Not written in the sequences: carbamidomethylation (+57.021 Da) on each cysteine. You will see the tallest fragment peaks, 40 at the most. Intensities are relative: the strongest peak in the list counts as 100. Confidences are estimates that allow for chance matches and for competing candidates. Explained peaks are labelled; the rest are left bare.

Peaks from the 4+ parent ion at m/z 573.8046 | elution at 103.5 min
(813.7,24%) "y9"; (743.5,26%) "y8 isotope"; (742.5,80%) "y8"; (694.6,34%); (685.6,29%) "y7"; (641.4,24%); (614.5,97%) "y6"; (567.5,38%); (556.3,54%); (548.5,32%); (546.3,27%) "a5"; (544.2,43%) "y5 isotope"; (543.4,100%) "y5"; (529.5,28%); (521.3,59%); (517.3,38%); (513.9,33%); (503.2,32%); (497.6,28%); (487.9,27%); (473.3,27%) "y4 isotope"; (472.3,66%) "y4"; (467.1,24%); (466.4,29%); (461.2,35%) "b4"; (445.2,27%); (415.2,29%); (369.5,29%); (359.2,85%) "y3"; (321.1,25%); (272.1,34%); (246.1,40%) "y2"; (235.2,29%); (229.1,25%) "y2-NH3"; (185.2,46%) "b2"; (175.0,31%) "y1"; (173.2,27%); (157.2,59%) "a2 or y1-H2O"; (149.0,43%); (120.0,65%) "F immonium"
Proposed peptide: ALEFLNGGAIDFGSSAGAAALLAR - good
Share of listed intensity explained: 56%
Bond coverage: 11 of 23
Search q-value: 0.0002
Precursor neutral mass: 2291.189 Da
Residues the ladder does not order: A1-L2, E3-F4, L5-S15

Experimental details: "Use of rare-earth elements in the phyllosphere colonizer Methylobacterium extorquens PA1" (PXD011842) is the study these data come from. The sample was prepared from Methylorubrum extorquens PA1. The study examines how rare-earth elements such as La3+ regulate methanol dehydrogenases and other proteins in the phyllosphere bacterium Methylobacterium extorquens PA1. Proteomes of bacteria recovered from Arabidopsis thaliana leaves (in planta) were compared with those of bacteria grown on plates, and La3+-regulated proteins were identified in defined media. Recorded for this sample: strain: PA1; material: bacterial cells. Digest: trypsin. Instrument used: Orbitrap Fusion. Fragmentation used: HCD. Fragments were measured at unit resolution, so match them within 0.5 m/z.